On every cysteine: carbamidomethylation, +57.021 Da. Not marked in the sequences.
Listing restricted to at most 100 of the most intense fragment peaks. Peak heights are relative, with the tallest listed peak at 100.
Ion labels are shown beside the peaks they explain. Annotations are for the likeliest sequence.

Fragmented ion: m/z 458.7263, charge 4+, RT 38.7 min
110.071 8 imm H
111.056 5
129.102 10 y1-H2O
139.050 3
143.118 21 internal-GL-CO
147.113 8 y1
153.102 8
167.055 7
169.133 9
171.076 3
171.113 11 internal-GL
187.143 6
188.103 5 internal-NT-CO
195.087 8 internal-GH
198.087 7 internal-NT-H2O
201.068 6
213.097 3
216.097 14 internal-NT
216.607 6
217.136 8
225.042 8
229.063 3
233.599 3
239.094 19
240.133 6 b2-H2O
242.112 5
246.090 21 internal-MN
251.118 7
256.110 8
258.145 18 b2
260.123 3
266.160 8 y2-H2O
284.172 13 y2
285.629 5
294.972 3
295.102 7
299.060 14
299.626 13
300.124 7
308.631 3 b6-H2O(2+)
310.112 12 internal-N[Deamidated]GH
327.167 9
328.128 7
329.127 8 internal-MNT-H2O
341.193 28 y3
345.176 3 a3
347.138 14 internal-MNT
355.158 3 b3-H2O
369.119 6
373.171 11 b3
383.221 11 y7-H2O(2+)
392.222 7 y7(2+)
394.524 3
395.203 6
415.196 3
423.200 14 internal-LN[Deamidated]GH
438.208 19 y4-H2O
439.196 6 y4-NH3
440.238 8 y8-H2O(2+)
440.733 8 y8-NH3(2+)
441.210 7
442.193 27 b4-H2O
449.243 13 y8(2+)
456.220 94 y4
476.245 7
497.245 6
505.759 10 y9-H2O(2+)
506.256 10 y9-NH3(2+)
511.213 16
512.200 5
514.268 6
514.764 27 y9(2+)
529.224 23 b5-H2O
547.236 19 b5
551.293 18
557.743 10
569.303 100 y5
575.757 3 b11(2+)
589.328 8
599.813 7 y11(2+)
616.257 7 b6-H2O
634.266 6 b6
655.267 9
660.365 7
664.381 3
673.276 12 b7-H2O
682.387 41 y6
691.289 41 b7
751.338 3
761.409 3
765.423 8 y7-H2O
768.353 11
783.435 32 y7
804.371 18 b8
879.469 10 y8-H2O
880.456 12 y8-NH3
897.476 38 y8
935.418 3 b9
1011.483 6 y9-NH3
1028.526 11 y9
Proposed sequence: KEDSSSGLMNTLLN[Deamidated]GHK 99%
Modifications: deamidation on N14
Chemical formula: C75H126N22O29S
Calculated mass: 1830.8782 Da
Error: -1.1 ppm
Explained intensity: 73%
Cleavages seen: 14 of 16
Source protein: SWI/SNF-related matrix-associated actin-dependent regulator of chromatin subfamily E member 1-related (HMG20B, Q9P0W2)
Position in protein: 157-173
Order taken from the database: K1-E2

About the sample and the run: Sample origin: Homo sapiens. Protease used: trypsin. MS2 fragmentation method: HCD.